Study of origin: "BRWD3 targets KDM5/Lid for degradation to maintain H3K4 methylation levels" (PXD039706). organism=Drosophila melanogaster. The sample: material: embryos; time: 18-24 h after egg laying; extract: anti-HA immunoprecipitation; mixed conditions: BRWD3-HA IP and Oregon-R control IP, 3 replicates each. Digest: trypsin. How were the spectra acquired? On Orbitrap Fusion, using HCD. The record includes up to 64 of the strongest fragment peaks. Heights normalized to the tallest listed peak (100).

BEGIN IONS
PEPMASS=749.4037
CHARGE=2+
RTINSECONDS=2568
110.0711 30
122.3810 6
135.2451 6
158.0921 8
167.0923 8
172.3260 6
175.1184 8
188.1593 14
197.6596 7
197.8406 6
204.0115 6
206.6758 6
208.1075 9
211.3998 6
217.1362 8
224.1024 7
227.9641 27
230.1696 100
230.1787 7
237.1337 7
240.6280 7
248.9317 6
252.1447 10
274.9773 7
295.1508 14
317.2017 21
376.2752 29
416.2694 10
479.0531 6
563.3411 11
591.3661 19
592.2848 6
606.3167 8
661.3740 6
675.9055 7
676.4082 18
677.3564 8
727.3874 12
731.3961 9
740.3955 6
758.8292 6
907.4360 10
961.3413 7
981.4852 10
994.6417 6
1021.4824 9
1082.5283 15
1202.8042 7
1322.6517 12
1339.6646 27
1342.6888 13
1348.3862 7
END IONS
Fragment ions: 376.2752 y1 +K[+229.1629] | 591.3661 y3 +NT | 981.4852 y7 | 1082.5283 y8 +T | 317.2017 b1 +[+229.1629]-S | 416.2694 b2 +V | 661.3740 b5 +TGS | 907.4360 b7 +MD | 1021.4824 b8 +N | 740.3955 p-18^2 | 230.1696 cleaved tag
Possible identities:
1. [+229.1629]-SVTGSMDNTK[+229.1629] - 99%
Elemental formula: C56[13C]8H110N14[15N]2O22S
Calculated mass: 1496.7910 Da
Precursor mass error: +1.2 ppm
Bond coverage: 7 of 9
Precursor neutral mass: 1496.793 Da